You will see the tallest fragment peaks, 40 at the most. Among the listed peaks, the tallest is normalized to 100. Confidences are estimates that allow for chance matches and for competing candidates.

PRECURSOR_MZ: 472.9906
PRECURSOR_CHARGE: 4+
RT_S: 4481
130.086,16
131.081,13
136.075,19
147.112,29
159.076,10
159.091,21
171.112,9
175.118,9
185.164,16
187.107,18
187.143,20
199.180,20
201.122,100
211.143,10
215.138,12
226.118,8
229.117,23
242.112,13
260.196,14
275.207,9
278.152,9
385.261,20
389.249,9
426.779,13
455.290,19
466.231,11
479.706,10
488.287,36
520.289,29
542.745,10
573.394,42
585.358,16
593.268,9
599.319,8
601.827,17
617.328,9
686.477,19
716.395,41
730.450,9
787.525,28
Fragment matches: y1-17 130.09, Imm-Y 136.08, y1 147.11, a2 171.11, y2 275.21, y3 389.25, b8^2 479.71, y4 520.29, b10^2 593.27
Best hit: TPYVC[Carbamidomethyl]HAELNAIMNKK
Confidence in the match: 90%
Precursor error: -0.1 ppm
Bonds covered: 6 of 15
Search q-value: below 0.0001
Protein: Deoxycytidylate deaminase (A0A671VX37)
Location: 82-97
Residues whose order the peaks leave open: T1-E8, L9-N10, A11-I12

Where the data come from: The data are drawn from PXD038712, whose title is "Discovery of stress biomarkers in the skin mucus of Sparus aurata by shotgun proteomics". Source species: Sparus aurata. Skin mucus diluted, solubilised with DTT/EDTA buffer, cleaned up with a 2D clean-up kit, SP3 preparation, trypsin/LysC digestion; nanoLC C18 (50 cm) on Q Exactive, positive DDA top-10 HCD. Experimental condition: material: skin mucus; treatment: hypoxia. The digestion used trypsin. The instrument in this experiment was Q Exactive.